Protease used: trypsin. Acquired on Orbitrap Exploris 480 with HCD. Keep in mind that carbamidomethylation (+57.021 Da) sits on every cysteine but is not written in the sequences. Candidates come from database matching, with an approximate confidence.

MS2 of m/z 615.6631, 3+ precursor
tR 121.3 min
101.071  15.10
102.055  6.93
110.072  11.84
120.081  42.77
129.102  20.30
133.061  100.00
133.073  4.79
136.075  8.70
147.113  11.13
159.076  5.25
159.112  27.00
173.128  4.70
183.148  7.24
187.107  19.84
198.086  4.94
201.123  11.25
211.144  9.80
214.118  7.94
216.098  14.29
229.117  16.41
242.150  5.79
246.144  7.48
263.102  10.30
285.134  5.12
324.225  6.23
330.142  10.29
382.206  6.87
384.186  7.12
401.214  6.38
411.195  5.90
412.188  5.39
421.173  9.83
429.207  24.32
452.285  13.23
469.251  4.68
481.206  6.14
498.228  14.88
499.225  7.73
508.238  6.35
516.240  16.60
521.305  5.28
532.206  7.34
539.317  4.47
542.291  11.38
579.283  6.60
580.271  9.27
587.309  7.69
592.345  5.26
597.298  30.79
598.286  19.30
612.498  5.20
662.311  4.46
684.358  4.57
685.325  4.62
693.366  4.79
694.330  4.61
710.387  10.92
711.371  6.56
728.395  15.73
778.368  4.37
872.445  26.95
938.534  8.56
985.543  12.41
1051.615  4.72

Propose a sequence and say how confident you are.
SVSQNVLPLLQSAFDLN
Match probability: 99%

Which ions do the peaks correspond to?
- 101.071: immonium Q
- 120.081: immonium F
- 133.061: y1
- 159.076: internal SA
- 159.112: a2
- 183.148: internal LP-CO
- 187.107: b2
- 198.086: internal SQ-H2O
- 211.144: internal LP
- 214.118: internal NV
- 216.098: internal SQ
- 229.117: y2-NH3
- 242.150: internal LQ
- 246.144: y2
- 263.102: internal FD
- 324.225: internal LPL
- 330.142: internal SQN
- 384.186: b4-H2O
- 421.173: internal SAFD
- 429.207: internal VSQN
- 452.285: internal PLLQ
- 498.228: b5-H2O
- 508.238: y4
- 516.240: b5
- 539.317: internal PLLQS
- 579.283: y5
- 597.298: b6-H2O
- 598.286: b6-NH3
- 710.387: b7-H2O
- 711.371: b7-NH3
- 728.395: b7
- 938.534: b9
- 1051.615: b10

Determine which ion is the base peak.
Ion: y1. m/z: 133.061. Corresponds to the last residue (N), charge 1+.